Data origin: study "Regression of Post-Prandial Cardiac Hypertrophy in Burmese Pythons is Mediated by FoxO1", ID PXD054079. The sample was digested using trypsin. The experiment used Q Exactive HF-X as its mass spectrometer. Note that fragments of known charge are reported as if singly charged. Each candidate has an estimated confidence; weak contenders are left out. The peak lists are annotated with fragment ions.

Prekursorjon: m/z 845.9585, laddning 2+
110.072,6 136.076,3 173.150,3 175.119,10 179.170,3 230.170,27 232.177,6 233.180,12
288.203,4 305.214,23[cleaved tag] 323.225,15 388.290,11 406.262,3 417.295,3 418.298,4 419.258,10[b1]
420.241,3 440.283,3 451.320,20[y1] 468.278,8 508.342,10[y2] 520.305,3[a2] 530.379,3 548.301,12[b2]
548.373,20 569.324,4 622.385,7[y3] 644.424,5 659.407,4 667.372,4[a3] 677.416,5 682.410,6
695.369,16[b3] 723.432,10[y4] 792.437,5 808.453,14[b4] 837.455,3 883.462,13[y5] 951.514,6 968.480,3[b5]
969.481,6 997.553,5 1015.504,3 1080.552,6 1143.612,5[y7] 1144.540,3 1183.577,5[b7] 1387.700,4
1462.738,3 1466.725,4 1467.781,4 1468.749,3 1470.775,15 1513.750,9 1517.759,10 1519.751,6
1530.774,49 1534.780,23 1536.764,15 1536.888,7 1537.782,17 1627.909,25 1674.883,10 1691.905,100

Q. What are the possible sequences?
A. (+304.21)-NEFLC(+57.02)TNGK(+304.21)
Chance of being right: 99%
Alternative assignments: none found

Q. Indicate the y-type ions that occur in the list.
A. y1, y2, y3, y4, y5 and y7.

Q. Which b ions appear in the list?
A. b1, b2, b3, b4, b5 and b7.

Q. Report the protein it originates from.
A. Prolow-density lipoprotein receptor-related protein 1 (LRP1, A0A9F2R5H0), residues 3197 to 3205.

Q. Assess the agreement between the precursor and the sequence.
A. We calculate m/z 845.9575, so the error is +1.1 ppm.